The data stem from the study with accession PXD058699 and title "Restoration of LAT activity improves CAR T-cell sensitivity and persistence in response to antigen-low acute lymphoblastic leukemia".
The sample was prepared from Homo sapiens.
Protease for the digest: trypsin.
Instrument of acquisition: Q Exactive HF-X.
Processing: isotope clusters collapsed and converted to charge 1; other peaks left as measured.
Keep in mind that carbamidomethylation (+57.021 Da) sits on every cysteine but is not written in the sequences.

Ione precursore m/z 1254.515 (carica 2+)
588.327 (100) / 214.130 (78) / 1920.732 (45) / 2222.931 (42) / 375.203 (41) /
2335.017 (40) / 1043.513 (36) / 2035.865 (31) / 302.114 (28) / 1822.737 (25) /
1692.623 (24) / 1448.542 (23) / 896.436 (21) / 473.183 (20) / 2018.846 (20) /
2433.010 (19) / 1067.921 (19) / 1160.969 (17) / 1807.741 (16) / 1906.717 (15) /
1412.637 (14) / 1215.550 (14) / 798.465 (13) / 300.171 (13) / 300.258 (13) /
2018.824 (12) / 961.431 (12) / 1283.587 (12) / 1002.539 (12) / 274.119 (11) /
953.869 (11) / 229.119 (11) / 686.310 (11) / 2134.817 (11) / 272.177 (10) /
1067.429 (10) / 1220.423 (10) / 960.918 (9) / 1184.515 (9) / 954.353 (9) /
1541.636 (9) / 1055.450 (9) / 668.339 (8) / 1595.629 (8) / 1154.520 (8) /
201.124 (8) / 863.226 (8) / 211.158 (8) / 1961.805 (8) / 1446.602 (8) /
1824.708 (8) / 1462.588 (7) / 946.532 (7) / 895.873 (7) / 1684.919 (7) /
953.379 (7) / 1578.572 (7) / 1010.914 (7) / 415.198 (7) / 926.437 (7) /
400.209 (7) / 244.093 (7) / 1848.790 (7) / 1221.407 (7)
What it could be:
1) GRPPPT(ph)PLFGDDDDDDDIDWLG (90%)
Modifications: phosphorylation on T6; Intensity explained: 56%; Bond coverage: 9 of 21; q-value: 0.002; Protein's organism: Homo sapiens; Measured neutral mass: 2507.015 Da; Order taken from the database: G1-R2, P3-T6, P7-L8, G10-D11, W20-L21
Annotation:
y3 375.203
y16 1822.737
b2 214.130
b6 686.310
b8 896.436
b9 1043.513
b11 1215.550
b17^2 953.379
b18 2018.824
b19^2 1067.429
b21 2433.010
b6-98 588.327
b8-98 798.465
b10-98 1002.539
b17-98 1807.741
b18-98^2 960.918
b19-98 2035.865
b21-98 2335.017
int DI-28 201.124
int DI 229.119
int WL-28 272.177
int DW-28 274.119
int WL 300.171
int DW 302.114
int IDW 415.198
int PPPT(ph) 473.183